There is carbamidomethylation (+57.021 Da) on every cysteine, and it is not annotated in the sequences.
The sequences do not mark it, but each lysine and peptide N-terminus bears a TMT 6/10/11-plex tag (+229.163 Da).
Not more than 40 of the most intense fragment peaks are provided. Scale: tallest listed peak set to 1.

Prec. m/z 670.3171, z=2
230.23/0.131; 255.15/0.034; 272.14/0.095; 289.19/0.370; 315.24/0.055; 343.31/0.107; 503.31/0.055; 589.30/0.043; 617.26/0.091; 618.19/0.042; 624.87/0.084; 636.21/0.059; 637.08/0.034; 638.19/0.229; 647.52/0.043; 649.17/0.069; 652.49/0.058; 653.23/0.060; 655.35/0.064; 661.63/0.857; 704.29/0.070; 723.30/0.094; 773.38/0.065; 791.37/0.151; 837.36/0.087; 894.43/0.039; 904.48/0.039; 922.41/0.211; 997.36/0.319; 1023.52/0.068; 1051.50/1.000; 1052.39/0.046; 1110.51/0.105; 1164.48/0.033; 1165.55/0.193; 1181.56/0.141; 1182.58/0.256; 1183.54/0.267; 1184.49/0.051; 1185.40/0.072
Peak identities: {"289.19": "y2 +NR", "636.21": "y5 +SME", "723.30": "y6 +S", "837.36": "y7 +N", "997.36": "y8 +C", "343.31": "b1 +L", "503.31": "b2 +C", "617.26": "b3 +N", "704.29": "b4 +S", "791.37": "b5 +S", "922.41": "b6 +M", "1051.50": "b7 +E", "1165.55": "b8 +N", "272.14": "y2-NH3", "773.38": "b5-H2O", "904.48": "b6-H2O", "315.24": "a1", "589.30": "a3", "894.43": "a6", "1023.52": "a7", "661.63": "prec-H2O^2+", "1052.39": "b7 isotope"}
First choice: LCNSSMENR
Estimated confidence: 0.99
Elemental formula: C49[13C]4H91N16[15N]O19S2; Error: -2.0 ppm; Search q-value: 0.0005; Precursor neutral mass: 1338.620 Da; Peptide ends: one end was not made by the enzyme; Stretches of unproven order: none

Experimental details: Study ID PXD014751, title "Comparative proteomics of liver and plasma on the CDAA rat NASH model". Organism(s): Rattus norvegicus. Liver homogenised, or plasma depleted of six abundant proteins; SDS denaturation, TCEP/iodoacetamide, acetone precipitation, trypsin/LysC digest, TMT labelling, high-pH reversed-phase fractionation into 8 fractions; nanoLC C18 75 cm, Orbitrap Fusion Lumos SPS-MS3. Sample details: strain: Han Wistar (RjHan:WI); time: 12 weeks on diet; diet: CDAA and CSAA animals mixed in one TMT plex. Cleavage enzyme: trypsin. The peptide ions were fragmented by CID; the mass spectrometer was Orbitrap Fusion Lumos. Fragments were measured at unit resolution, so match them within 0.5 m/z.